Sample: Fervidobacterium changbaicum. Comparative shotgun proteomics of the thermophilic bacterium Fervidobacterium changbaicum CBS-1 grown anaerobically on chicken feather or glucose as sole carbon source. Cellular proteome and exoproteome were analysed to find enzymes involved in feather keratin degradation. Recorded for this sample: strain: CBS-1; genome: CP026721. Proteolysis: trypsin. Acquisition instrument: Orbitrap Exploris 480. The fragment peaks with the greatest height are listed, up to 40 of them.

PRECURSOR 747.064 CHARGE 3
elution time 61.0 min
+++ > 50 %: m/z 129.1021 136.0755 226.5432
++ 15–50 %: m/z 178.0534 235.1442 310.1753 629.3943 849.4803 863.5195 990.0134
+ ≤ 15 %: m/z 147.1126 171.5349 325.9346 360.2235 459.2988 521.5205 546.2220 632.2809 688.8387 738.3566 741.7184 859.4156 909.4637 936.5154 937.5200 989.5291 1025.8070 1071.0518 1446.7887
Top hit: VYKEHHPQDEIVLLDLYK [probable, 90%]
Mods: none
Calculated monoisotopic mass: 2238.1685 Da
Matched intensity: 44%
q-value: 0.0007
Observed mass: 2238.170 Da
Stretches of unproven order: V1-E10, L13-L16
Labelled peaks:
* 129.1021 = y1-18
* 136.0755 = Imm-Y
* 147.1126 = y1
* 235.1442 = a2
* 310.1753 = y2
* 632.2809 = b10^2
* 688.8387 = b11^2
* 738.3566 = b12^2
* 863.5195 = y7